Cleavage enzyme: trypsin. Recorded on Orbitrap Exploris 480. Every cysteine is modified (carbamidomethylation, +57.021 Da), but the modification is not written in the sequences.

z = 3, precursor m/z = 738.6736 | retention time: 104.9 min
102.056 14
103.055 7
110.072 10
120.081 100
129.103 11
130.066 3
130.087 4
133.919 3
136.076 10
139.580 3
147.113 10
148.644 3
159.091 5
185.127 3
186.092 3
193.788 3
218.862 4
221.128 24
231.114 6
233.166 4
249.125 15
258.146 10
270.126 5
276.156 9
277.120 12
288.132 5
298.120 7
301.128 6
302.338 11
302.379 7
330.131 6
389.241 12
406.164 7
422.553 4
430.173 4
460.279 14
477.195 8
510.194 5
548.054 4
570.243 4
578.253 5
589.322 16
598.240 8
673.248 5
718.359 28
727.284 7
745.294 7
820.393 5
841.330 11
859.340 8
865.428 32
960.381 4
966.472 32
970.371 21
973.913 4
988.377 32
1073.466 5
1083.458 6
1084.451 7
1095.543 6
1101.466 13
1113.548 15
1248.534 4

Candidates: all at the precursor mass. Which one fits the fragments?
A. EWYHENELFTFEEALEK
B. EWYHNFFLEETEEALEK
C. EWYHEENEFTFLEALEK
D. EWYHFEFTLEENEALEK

Answer: A, EWYHENELFTFEEALEK.

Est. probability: 99%
Peak identities: 147.11 (y1); 276.16 (y2); 389.24 (y3); 460.28 (y4); 589.32 (y5); 718.36 (y6); 865.43 (y7); 966.47 (y8); 1113.55 (y9); 745.29 (b5); 859.34 (b6); 430.17 (b6++); 988.38 (b7); 1101.47 (b8); 1248.53 (b9); 129.10 (y1-H2O); 130.09 (y1-NH3); 258.15 (y2-H2O); 130.07 (y2-NH3++); 1095.54 (y9-H2O); 298.12 (b2-H2O); 598.24 (b4-H2O); 727.28 (b5-H2O); 841.33 (b6-H2O); 970.37 (b7-H2O); 1083.46 (b8-H2O); 102.06 (a1); 288.13 (a2); 960.38 (a7); 1073.47 (a8); 185.13 (AL internal); 221.13 (FT-CO internal); 231.11 (FT-H2O internal); 249.13 (FT internal); 277.12 (FE internal); 301.13 (YH internal); 330.13 (EEA internal); 406.16 (FEE internal); 510.19 (HENE internal); 110.07 (Imm-H); 120.08 (Imm-F); 136.08 (Imm-Y); 159.09 (Imm-W); 1084.45 (b8-H2O isotope)